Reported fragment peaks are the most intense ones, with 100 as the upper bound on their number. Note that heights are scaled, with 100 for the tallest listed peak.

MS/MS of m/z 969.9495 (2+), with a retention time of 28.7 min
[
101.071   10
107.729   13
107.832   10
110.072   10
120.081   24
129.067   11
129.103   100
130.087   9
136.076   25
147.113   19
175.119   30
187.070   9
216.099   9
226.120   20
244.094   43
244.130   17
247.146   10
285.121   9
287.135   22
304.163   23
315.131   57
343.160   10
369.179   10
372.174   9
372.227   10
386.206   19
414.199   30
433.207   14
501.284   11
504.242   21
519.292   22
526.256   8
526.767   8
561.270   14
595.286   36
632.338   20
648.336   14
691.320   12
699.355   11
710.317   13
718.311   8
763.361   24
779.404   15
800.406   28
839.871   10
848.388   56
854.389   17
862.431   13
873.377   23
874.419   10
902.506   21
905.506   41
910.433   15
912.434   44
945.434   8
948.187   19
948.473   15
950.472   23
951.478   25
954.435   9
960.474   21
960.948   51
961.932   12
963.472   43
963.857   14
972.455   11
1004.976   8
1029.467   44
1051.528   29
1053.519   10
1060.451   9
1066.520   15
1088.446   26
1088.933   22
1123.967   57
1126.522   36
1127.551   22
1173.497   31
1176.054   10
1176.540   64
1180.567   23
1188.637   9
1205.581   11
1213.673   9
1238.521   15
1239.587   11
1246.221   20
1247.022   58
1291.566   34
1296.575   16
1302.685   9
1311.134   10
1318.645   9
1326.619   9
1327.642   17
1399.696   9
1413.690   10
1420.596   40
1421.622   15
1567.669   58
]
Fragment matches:
175.119,y1 +R
304.163,y2 +E
595.286,y5 +SFG
710.317,y6 +D
873.377,y7 +Y
972.455,y8 +V
1029.467,y9 +G
1176.540,y10 +F
1291.566,y11 +D
1420.596,y12 +E
1567.669,y13 +F
848.388,y14(2+) +K
912.434,y15(2+) +K
244.130,b2 +DK
372.227,b3 +K
519.292,b4 +F
648.336,b5 +E
763.361,b6 +D
910.433,b7 +F
1066.520,b9 +GV
287.135,y2-NH3
954.435,y8-H2O
839.871,y14-NH3(2+)
226.120,b2-H2O
501.284,b4-H2O
1326.619,b11-H2O
960.948,precursor-H2O(2+)
120.081,F immonium
136.076,Y immonium
Proposed peptides:
- DKKFEDFGVYDSFGER (0.99)
Mods: none; Elemental formula: C88H123N21O29; Calculated monoisotopic mass: 1937.8796 Da; Precursor mass error: +2.5 ppm; Matched intensity: 37%; Backbone bonds with an ion: 13 of 15; Organism: Methanococcus maripaludis; Order taken from the database: S12-G14

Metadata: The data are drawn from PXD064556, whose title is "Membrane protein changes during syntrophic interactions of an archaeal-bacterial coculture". Organisms in this study: Nitratidesulfovibrio vulgaris str. Hildenborough and Methanococcus maripaludis S2. Sample details: treatment: monoculture; material: whole cells; medium: CCMA medium, anaerobic, 37 °C; time: stationary phase. Enzymatic digestion was performed using trypsin. The measurements used Orbitrap Exploris 480 as the mass spectrometer and HCD for fragmentation.